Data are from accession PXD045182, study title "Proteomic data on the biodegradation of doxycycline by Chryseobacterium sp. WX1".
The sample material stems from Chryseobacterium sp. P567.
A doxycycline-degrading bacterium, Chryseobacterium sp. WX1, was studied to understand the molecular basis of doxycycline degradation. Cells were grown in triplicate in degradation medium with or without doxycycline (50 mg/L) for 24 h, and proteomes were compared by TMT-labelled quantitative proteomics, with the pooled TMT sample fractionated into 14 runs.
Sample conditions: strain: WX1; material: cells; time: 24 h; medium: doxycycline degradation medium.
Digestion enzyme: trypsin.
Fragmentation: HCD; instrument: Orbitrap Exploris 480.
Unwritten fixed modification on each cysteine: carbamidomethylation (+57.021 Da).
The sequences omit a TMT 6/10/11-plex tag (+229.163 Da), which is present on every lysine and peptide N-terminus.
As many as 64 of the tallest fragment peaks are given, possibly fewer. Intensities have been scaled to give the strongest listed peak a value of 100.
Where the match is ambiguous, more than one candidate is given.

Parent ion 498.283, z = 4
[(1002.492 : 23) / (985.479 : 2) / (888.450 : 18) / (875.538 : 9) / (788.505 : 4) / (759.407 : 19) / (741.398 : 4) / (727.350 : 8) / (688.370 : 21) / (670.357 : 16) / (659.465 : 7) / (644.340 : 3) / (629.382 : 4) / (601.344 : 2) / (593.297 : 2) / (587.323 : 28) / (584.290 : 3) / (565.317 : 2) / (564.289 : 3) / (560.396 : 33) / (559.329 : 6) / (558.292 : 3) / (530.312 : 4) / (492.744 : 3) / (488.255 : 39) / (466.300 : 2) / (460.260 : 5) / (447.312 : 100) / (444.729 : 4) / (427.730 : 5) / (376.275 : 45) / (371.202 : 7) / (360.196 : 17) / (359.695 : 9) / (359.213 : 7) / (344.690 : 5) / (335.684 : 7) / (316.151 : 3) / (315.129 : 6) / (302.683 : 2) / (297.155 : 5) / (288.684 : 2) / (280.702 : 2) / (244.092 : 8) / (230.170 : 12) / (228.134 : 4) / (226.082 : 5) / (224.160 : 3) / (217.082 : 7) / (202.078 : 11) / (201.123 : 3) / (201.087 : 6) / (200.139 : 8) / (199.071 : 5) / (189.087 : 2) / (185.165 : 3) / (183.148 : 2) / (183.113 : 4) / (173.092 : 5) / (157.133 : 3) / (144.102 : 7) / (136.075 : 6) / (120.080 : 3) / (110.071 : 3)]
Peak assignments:
mz,ion
173.092,int TA
183.113,int VT-18
189.087,int SE-28
199.071,int SE-18
200.139,int NI-28
201.087,int AE
201.123,int VT
217.082,int SE
224.160,y2(2+)
226.082,int EN-18
228.134,int NI
230.170,cleaved tag
244.092,int EN
280.702,y3(2+)
315.129,int AEN
316.151,int SEV
359.213,b1
376.275,y1
447.312,y2
460.260,a2
488.255,b2
559.329,a3
560.396,y3
587.323,b3
659.465,y4
670.357,b4-18
688.370,b4
741.398,b5-18
759.407,b5
788.505,y5
875.538,y6
888.450,b6
1002.492,b7
Suggested sequence: EEVTAENISEVIAK, secure
PTMs: only the fixed ones
Chemical formula: C81[13C]8H150N18[15N]2O30
Share of listed intensity explained: 76%
Backbone bonds with an ion: 13 of 13
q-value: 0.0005
From protein: Chaperone protein ClpB (clpB, A0A4U8W007)
Observed mass: 1989.103 Da
Stretches of unproven order: none